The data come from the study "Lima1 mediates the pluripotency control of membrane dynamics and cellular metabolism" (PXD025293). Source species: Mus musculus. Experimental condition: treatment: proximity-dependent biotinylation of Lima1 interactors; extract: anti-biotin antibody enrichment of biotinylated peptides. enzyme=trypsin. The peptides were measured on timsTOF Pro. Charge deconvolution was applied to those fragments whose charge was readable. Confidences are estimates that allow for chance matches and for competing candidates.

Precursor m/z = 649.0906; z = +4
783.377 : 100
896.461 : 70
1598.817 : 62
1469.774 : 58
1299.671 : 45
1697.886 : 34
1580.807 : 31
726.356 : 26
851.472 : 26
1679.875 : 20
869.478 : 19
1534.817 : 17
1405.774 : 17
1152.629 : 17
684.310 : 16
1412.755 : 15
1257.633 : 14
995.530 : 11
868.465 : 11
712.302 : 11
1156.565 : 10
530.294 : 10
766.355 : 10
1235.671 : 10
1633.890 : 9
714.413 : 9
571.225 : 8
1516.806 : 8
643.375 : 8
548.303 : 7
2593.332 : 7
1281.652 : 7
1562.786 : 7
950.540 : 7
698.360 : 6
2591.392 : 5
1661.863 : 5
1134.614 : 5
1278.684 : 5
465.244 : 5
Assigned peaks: none
Top candidate: unassigned
Observed mass: 2592.333 Da